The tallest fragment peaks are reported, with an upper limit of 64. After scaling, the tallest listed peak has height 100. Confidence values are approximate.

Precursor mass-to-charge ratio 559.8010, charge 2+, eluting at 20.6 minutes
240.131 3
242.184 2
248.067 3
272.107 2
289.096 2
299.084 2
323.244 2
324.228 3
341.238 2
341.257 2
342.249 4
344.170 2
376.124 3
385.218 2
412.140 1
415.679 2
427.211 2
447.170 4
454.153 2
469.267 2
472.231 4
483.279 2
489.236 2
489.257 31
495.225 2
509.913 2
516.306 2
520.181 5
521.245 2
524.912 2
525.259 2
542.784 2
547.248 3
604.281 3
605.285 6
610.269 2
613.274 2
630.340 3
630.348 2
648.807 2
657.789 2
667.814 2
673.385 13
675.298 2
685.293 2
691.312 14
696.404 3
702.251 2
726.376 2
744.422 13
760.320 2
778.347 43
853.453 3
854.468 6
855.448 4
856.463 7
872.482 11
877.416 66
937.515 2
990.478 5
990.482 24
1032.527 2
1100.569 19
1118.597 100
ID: KIVSSDAGWR
Reliability: almost certain, 99%
Could also be: nothing close
Modified residues: none
Molecular formula: C49H79N15O15
Calculated mass: 1117.5880 Da
Bonds covered: 6 of 9
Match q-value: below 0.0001
Source protein: Acyl-CoA dehydrogenase, short-chain specific (CCNA_01369, A0A0H3C7X5)
Species: Caulobacter vibrioides
Neutral mass: 1117.587 Da
Fragment ions:
240.131 3 unknown
242.184 2 b(2)
248.067 3 unknown
272.107 2 unknown
289.096 2 unknown
299.084 2 unknown
323.244 2 b(3)-18
324.228 3 b(3)-17
341.238 2 unknown
341.257 2 b(3)
342.249 4 unknown
344.170 2 y(2)-17
376.124 3 unknown
385.218 2 unknown
412.140 1 unknown
415.679 2 unknown
427.211 2 unknown
447.170 4 unknown
454.153 2 unknown
469.267 2 unknown
472.231 4 y(4)-17
483.279 2 unknown
489.236 2 unknown
489.257 31 y(4)
495.225 2 unknown
509.913 2 unknown
516.306 2 unknown
520.181 5 unknown
521.245 2 unknown
524.912 2 unknown
525.259 2 unknown
542.784 2 unknown
547.248 3 unknown
604.281 3 y(5)
605.285 6 unknown
610.269 2 unknown
613.274 2 unknown
630.340 3 unknown
630.348 2 b(6)
648.807 2 unknown
657.789 2 unknown
667.814 2 unknown
673.385 13 unknown
675.298 2 unknown
685.293 2 unknown
691.312 14 y(6)
696.404 3 unknown
702.251 2 unknown
726.376 2 unknown
744.422 13 unknown
760.320 2 unknown
778.347 43 y(7)
853.453 3 unknown
854.468 6 unknown
855.448 4 unknown
856.463 7 unknown
872.482 11 unknown
877.416 66 y(8)
937.515 2 unknown
990.478 5 unknown
990.482 24 y(9)
1032.527 2 unknown
1100.569 19 unknown
1118.597 100 p

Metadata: This one is from Caulobacter vibrioides NA1000. Sample details: strain: NA1000; material: whole cells. Enzyme used for proteolysis: trypsin. The mass spectrometer used for acquisition was timsTOF Pro.